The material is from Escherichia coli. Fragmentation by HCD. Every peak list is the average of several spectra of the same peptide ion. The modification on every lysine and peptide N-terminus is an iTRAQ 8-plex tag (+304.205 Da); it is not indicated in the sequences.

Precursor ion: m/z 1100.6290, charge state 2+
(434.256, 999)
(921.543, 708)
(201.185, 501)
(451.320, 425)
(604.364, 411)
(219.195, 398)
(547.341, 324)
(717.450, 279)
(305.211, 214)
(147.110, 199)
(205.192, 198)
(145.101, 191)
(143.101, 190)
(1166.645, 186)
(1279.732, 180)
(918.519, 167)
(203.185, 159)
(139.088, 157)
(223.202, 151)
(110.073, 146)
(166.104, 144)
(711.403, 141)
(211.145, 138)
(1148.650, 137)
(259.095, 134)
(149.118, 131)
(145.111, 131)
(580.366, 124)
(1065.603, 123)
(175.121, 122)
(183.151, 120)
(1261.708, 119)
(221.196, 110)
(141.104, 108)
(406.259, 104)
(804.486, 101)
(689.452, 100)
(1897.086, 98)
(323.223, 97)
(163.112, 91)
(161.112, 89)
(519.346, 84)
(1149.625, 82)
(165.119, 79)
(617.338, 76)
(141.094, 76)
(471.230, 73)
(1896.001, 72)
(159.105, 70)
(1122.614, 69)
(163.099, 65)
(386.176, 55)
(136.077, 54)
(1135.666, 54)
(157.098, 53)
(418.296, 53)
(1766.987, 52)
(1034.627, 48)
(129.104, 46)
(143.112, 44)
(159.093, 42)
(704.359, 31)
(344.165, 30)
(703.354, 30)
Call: EIGISNFTIPLMEK
P(correct): 99%
Formula: C86[13C]14H166N22[15N]2O28S
Calculated mass: 2199.2435 Da
Cleavages seen: 12 of 13
Species: Escherichia coli
What each peak is:
int IP-CO 183.151
int IP 211.145
whole tag 305.211
a1 406.259
b1 434.256
y1 451.320
int PLME 471.230
a2 519.346
b2 547.341
y2 580.366
b3 604.364
a4 689.452
y3 711.403
b4 717.450
b5 804.486
b6 918.519
y5 921.543
y6 1034.627
b7 1065.603
y7 1135.666
b8-H2O 1148.650
b8-NH3 1149.625
b8 1166.645
b9-H2O 1261.708
b9 1279.732
y13 1766.987